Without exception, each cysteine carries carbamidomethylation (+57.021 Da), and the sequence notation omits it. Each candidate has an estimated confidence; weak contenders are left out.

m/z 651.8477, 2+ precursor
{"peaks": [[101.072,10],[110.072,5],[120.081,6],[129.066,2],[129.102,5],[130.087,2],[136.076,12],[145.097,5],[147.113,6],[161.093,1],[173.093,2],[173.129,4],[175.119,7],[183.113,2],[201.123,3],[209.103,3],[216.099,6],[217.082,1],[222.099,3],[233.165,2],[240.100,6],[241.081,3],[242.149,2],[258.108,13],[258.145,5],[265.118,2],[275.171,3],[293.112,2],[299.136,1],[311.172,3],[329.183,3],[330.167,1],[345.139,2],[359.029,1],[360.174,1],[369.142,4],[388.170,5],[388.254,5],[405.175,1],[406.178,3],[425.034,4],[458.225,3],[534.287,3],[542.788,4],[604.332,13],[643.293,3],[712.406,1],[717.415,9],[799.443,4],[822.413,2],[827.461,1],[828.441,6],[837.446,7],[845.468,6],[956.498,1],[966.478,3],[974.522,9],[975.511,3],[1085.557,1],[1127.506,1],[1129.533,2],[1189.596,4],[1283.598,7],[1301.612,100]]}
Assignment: LSQEQLSELQK
Confidence: confident
PTMs: none | Formula: C55H95N15O21 | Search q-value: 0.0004 | Protein: Calcium-binding protein NCS-1 (BJF96_g2457, A0A444S989) | Location: 8-18 | Species: Verticillium dahliae | Stretches of unproven order: S7-E8
Peak identities: 604.33 = y5, 101.07 = imm. Q, 974.52 = y8, 717.42 = y6, 845.47 = y7, 828.44 = y7-NH3, 147.11 = y1, 129.10 = y1-H2O, 258.15 = y2-NH3, 388.25 = y3, 173.13 = a2, 1189.60 = y10, 542.79 = y9-H2O^2, 329.18 = b3, 201.12 = b2, 311.17 = b3-H2O, 458.23 = b4, 275.17 = y2, 130.09 = y1-NH3, 345.14 = int SQE, 183.11 = b2-H2O, 330.17 = int LSE, 827.46 = y7-H2O, 956.50 = y8-H2O, 1085.56 = y9-NH3

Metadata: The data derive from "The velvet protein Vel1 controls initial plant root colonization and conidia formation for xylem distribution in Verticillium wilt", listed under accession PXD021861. The specimen is from Verticillium dahliae JR2. Sample conditions: strain: JR2; material: mycelium; medium: potato dextrose medium; time: 72 h growth; extract: GFP-Trap affinity pull-down. Proteins were digested with trypsin. Instrument | Q Exactive HF. The software merged each recognised isotope cluster into one peak at charge 1.